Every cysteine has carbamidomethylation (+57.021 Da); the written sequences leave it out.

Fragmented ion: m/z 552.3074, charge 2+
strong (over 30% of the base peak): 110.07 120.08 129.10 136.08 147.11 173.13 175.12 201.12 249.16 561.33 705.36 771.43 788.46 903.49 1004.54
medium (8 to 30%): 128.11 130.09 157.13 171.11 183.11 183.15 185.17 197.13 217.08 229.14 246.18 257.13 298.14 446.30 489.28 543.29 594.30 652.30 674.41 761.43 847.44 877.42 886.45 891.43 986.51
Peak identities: y1-18 129.10, y1-17 130.09, y1 147.11, a2 173.13, b2-18 183.11, b2 201.12, internal-TD 217.08, y2 246.18, b3-18 298.14, y4 446.30, y5 561.33, y6 674.41, y7-17 771.43, y7 788.46, y8-17 886.45, y8 903.49, y9-18 986.51, y9 1004.54
Proposed peptide: VTDNIDSIVK
Conf.: 99%
Mods: none; Molecular formula: C47H82N12O18; Precursor error: +12.0 ppm; Bonds covered: 8 of 9; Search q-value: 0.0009

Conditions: The proteins had been digested by trypsin. Instrument: Orbitrap Fusion Lumos; fragmentation: HCD.